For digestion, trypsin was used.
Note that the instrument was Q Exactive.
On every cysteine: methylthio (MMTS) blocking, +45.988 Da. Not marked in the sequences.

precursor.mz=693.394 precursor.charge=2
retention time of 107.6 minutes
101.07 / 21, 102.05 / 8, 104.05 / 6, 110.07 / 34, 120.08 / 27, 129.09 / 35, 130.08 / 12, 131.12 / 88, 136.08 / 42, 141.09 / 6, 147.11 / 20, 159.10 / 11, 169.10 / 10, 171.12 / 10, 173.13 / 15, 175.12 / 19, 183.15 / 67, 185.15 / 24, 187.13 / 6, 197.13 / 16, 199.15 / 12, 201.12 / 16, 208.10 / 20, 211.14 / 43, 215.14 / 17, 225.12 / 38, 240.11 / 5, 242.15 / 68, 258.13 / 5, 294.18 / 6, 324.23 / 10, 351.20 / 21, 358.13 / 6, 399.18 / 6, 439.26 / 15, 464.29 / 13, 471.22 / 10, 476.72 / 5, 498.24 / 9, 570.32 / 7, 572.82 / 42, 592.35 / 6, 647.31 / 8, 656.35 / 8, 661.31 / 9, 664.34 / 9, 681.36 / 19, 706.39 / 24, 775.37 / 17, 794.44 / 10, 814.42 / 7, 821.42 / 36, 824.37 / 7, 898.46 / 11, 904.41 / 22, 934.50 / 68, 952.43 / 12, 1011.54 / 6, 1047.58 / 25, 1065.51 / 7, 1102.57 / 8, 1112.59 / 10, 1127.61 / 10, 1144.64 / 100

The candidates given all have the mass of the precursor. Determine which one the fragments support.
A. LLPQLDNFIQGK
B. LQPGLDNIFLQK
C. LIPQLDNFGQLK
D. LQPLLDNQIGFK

Option: D; peptide: LQPLLDNQIGFK.

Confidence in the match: almost certain
Assigned peaks:
ion	m/z
y10	1144.64
b2	242.15
y8	934.50
y10++	572.82
b2-NH3	225.12
y7	821.42
immonium F	120.08
y9	1047.58
y6	706.39
y3	351.20
immonium Q	101.07
y1	147.11
internal PLLDNQ	681.36
internal PLLD	439.26
y4	464.29
y10-NH3	1127.61
internal PLL	324.23
b7	794.44
internal LDNQ	471.22
y2	294.18
y5	592.35
internal DNQ	358.13